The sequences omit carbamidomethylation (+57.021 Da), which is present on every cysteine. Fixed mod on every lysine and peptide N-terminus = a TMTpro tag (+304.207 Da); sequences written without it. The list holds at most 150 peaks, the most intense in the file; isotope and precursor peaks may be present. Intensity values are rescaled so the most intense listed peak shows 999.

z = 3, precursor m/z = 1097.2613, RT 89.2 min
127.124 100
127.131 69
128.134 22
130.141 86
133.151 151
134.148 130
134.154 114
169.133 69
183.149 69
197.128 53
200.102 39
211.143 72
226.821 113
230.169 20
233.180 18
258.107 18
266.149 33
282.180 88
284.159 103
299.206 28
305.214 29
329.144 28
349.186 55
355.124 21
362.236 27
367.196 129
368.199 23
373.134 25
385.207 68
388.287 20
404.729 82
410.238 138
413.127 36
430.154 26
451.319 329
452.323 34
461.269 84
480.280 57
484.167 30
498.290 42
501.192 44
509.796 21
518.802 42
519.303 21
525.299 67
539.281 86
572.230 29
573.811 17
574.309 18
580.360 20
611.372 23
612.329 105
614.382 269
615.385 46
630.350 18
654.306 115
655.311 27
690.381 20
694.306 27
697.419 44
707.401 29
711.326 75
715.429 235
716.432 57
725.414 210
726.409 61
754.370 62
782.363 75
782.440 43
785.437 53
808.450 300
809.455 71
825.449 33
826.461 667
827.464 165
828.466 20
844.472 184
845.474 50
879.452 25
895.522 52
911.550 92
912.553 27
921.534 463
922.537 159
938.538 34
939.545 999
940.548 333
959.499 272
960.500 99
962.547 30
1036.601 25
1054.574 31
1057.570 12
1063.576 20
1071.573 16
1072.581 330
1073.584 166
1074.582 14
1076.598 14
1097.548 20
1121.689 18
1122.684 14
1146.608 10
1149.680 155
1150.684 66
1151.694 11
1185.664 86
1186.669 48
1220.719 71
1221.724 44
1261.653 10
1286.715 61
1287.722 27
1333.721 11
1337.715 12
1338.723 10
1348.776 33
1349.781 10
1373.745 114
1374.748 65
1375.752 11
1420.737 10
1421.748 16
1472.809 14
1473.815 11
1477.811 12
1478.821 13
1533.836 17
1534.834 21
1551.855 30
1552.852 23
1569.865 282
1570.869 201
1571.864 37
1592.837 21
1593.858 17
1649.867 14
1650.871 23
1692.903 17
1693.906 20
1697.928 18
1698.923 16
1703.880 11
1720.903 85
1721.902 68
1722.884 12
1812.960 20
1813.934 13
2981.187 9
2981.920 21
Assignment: GYSLTIPIAQEDGAPVSTILDETYK
Posterior probability: 0.99
PTMs: only the fixed ones | Monoisotopic mass: 3288.7626 Da | Mass error: -0.2 ppm | Matched intensity: 85% | Bond coverage: 24 of 24 | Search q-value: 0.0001 | Residues whose order the peaks leave open: none
Fragment matches:
127.124: tag reporter
127.131: tag reporter
128.134: tag reporter
130.141: tag reporter
133.151: tag reporter
134.148: tag reporter
134.154: tag reporter
169.133: internal-PV-CO
183.149: internal-IP-CO
197.128: internal-PV
200.102: internal-AQ
211.143: internal-IP
258.107: internal-QE
266.149: internal-PVS-H2O
282.180: internal-PIA
284.159: internal-PVS
305.214: intact tag
329.144: internal-AQE
355.124: internal-QED-H2O
362.236: b1
373.134: internal-QED
385.207: internal-PVST
410.238: internal-PIAQ
430.154: internal-QEDG
451.319: y1
452.323: y1+i
498.290: internal-PVSTI
525.299: b2
539.281: internal-PIAQE
611.372: internal-PVSTIL
612.329: b3
614.382: y2
615.385: y2+i
654.306: internal-PIAQED
655.311: internal-PIAQED+i
697.419: y3-H2O
707.401: b4-H2O
715.429: y3
716.432: y3+i
725.414: b4
785.437: y11²⁺
808.450: b5-H2O
809.455: b5-H2O+i
826.461: b5
827.464: b5+i
828.466: b5+2i
844.472: y4
845.474: y4+i
911.550: a6
912.553: a6+i
921.534: b6-H2O
922.537: b6-H2O+i
939.545: b6
940.548: b6+i
959.499: y5
960.500: y5+i
1036.601: b7
1054.574: y6-H2O
1072.581: y6
1073.584: y6+i
1074.582: y6+2i
1121.689: a8
1122.684: a8+i
1149.680: b8
1150.684: b8+i
1151.694: b8+2i
1185.664: y7
1186.669: y7+i
1220.719: b9
1221.724: b9+i
1286.715: y8
1287.722: y8+i
1348.776: b10
1349.781: b10+i
1373.745: y9
1374.748: y9+i
1375.752: y9+2i
1472.809: y10
1473.815: y10+i
1477.811: b11
1478.821: b11+i
1551.855: y11-H2O
1552.852: y11-H2O+i
1569.865: y11
1570.869: y11+i
1571.864: y11+2i
1592.837: b12
1649.867: b13
1650.871: b13+i
1692.903: a14
1693.906: a14+i
1697.928: y13
1698.923: y13+i
1703.880: b14-NH3
1720.903: b14
1721.902: b14+i
1812.960: y14

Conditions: Digestion of the proteins employed trypsin. Acquisition instrument: Orbitrap Fusion Lumos.